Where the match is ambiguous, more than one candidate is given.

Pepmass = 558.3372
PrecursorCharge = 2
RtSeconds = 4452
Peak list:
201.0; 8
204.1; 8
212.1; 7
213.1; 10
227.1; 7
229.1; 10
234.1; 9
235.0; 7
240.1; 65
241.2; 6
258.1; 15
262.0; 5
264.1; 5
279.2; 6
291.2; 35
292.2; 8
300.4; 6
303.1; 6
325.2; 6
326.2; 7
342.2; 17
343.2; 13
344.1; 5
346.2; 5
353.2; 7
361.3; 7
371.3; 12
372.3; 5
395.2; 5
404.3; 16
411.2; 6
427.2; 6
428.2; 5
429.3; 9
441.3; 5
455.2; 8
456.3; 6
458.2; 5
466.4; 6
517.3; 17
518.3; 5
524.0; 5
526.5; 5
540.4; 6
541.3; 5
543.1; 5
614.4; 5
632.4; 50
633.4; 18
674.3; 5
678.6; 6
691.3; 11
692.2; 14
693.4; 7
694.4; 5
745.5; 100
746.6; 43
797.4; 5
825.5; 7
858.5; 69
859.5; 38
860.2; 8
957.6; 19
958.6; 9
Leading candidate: GTVLLDLLSGK
Posterior probability: 50%
Other possibilities: GTVLLDLISGK, 50%
Precursor neutral mass: 1114.660 Da
Ion assignments, assuming the first: 204.1 is y2, 240.1 is b3-H2O, 258.1 is b3, 291.2 is y3, 353.2 is b4-H2O, 371.3 is b4, 404.3 is y4, 466.4 is b5-H2O, 517.3 is y5, 518.3 is y5 isotope, 614.4 is y6-H2O, 632.4 is y6, 633.4 is y6 isotope, 745.5 is y7, 746.6 is y7 isotope, 825.5 is b8, 858.5 is y8, 859.5 is y8 isotope, 957.6 is y9, 958.6 is y9 isotope

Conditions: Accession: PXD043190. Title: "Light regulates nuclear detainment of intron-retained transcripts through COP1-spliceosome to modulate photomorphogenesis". Origin (species): Arabidopsis thaliana. Digestion enzyme: trypsin. The mass spectrometer used was Orbitrap Fusion, with HCD as the fragmentation method. Low-resolution MS/MS; allow 0.5 m/z on fragment masses.